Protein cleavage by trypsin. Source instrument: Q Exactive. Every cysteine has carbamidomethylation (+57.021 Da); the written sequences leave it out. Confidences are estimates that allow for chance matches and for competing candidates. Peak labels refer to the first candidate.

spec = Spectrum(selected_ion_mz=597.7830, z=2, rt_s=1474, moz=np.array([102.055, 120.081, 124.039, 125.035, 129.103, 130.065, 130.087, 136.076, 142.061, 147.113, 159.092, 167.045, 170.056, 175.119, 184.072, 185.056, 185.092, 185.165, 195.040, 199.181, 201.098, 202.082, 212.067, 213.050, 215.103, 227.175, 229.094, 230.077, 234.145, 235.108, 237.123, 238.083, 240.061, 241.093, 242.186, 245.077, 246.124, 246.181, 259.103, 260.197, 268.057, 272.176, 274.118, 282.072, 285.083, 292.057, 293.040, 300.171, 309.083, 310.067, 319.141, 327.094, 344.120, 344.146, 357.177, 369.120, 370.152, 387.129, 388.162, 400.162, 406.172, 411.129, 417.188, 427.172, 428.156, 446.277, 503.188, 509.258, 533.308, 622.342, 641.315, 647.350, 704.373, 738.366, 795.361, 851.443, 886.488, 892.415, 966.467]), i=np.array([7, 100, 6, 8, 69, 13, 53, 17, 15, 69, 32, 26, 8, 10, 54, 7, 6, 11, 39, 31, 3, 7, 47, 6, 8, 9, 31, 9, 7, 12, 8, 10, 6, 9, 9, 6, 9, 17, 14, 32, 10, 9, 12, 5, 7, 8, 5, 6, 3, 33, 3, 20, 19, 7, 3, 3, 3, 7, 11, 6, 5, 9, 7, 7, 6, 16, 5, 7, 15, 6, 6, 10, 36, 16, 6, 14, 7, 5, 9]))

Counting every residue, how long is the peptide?
10 amino acid residues.

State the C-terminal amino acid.
Lysine, written K.

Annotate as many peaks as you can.
147.113 -> y1+, 260.197 -> y2+, 446.277 -> y3+, 533.308 -> y4+, 647.350 -> y5+, 704.373 -> y6+, 851.443 -> y7+, 966.467 -> y8+, 229.094 -> b2+, 344.120 -> b3+, 129.103 -> y1-H2O+, 130.087 -> y1-NH3+, 242.186 -> y2-H2O+, 212.067 -> b2-NH3+, 327.094 -> b3-NH3+, 201.098 -> a2+, 184.072 -> internal NS-H2O, 202.082 -> internal NS, 230.077 -> internal ND, 241.093 -> internal GNS-H2O, 246.124 -> internal SW-CO, 259.103 -> internal GNS, 272.176 -> internal WL-CO, 274.118 -> internal SW, 300.171 -> internal WL, 319.141 -> internal FGN, 370.152 -> internal NSW-H2O, 388.162 -> internal NSW, 406.172 -> internal FGNS, 120.081 -> immonium F, 159.092 -> immonium W

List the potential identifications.
1. NNDFGNSWLK, probability 99%

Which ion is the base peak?
Peak at m/z 120.081, assigned immonium F: the immonium ion of phenylalanine.

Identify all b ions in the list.
b2 and b3.

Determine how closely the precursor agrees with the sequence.
With a calculated m/z of 597.7805, the error comes to +4.1 ppm.

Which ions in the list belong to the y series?
y1, y2, y3, y4, y5, y6, y7 and y8.